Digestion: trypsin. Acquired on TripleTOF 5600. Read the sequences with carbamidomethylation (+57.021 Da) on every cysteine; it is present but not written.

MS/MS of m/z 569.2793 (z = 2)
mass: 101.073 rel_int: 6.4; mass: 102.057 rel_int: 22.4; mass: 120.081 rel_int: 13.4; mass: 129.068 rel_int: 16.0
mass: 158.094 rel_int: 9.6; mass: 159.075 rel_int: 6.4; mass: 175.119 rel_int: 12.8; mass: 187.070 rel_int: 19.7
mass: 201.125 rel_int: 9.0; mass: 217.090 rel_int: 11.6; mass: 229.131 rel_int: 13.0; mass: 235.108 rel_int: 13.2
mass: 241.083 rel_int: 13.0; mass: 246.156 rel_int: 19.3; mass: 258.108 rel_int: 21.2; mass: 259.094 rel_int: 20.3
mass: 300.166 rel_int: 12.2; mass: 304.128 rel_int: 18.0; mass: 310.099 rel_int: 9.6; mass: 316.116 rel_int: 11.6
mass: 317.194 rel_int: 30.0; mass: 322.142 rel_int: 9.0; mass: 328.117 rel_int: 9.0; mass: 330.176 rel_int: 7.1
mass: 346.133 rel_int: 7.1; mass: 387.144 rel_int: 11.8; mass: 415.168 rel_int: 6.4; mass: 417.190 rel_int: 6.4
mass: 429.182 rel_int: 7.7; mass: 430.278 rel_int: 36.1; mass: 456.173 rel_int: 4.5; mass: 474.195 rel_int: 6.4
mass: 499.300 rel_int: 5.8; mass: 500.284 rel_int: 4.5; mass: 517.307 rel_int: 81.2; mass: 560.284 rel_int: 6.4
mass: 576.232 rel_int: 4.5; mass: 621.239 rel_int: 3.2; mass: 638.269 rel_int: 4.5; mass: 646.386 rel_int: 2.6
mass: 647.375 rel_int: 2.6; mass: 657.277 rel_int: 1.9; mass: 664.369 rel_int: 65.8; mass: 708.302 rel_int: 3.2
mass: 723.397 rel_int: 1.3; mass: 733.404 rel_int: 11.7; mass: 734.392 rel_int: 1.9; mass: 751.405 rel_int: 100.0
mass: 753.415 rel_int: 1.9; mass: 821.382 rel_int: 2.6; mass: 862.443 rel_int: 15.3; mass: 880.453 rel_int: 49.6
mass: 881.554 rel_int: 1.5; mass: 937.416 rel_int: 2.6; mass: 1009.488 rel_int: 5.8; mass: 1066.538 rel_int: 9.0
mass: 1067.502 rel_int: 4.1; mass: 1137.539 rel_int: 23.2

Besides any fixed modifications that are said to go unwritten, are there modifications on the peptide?
Nope.

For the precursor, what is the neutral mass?
The value is 1136.544 Da, the product of (m/z − 1.00728) and 2.

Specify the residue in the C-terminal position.
Arginine (R).

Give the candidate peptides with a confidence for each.
AGEESFSLAAR (0.99)

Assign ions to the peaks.
Imm-F at 120.081; b2 at 129.068; y1-NH3 at 158.094; internal GE-CO at 159.075; y1 at 175.119; internal GE at 187.070; y2-NH3 at 229.131; internal SF at 235.108; internal EE-H2O at 241.083; y2 at 246.156; b3 at 258.108; internal EE at 259.094; y3-NH3 at 300.166; internal SFS-H2O at 304.128; internal GEE at 316.116; y3 at 317.194; internal SFS at 322.142; b4 at 387.144; y4 at 430.278; b5-H2O at 456.173; y5-H2O at 499.300; y5-NH3 at 500.284; y5 at 517.307; prec-H2O++ at 560.284; y6 at 664.369; y7-H2O at 733.404; y7-NH3 at 734.392; y7 at 751.405; b8 at 821.382; y8-H2O at 862.443; y8 at 880.453; y9 at 1009.488

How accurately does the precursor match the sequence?
The mass error is -1.9 ppm, as the calculated m/z is 569.2804.

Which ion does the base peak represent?
The ion observed at m/z 751.405 is y7. It represents the last 7 residues (SFSLAAR), charge 1+.

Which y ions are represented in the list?
y1, y2, y3, y4, y5, y6, y7, y8 and y9.

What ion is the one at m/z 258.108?
The peak at m/z 258.108 is the ion b3, which here means the first 3 residues (AGE), charge 1+.